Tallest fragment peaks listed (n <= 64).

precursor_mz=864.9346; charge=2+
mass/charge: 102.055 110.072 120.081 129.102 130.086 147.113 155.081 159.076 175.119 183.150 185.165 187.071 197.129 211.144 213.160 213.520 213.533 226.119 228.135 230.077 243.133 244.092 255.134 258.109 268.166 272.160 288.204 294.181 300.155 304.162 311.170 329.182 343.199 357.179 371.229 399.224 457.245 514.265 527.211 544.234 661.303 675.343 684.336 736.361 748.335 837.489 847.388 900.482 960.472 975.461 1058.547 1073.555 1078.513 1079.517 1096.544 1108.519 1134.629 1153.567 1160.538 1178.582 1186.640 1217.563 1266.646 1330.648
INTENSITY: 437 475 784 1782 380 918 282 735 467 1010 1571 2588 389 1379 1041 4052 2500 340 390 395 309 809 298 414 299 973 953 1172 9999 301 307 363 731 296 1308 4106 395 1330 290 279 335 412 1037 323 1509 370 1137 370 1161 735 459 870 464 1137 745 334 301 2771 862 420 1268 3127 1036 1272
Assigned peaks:
| m/z | ion |
|---|---|
| 147.113 | y1 +K |
| 294.181 | y2 +F |
| 457.245 | y3 +Y |
| 514.265 | y4 +G |
| 661.303 | y5 +M[+15.9949] |
| 748.335 | y6 +S |
| 975.461 | y8 +NI |
| 1160.538 | y10 +GQ |
| 1217.563 | y11 +G |
| 1330.648 | y12 +I |
| 187.071 | b2 +GE |
| 300.155 | b3 +I |
| 399.224 | b4 +V |
| 129.102 | y1-H2O |
| 130.086 | y1-NH3 |
| 684.336 | y6-CH4SO |
| 1096.544 | y10-CH4SO |
| 1153.567 | y11-CH4SO |
| 1266.646 | y12-CH4SO |
| 159.076 | a2 |
| 272.160 | a3 |
| 371.229 | a4 |
| 185.165 | int. IV-CO |
| 213.160 | int. IV |
| 228.135 | int. NI |
| 243.133 | int. EI |
| 102.055 | Imm-E |
| 120.081 | Imm-F |
Putative IDs:
1. GEIVIGGQNISM[+15.9949]GYFK (0.99)
Precursor mass error: -0.4 ppm | Intensity explained: 63% | Bonds covered: 12 of 15 | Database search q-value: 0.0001 | Protein: Long-chain-fatty-acid--CoA ligase 4 (ACSL4, O60488) | Species: Homo sapiens | Measured neutral mass: 1727.855 Da | Order not shown by the fragments: G1-E2, G7-Q8, N9-I10

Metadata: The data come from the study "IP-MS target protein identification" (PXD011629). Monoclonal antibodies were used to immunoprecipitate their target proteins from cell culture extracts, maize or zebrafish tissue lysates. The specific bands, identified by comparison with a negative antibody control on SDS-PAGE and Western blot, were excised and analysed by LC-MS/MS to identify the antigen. Sample conditions: material: SDS-PAGE gel band of immunoprecipitate; treatment: immunoprecipitation with monoclonal antibody; extract: antibody pull-down, in-gel digest. Peptides were generated by digestion with trypsin. Fragmentation by HCD.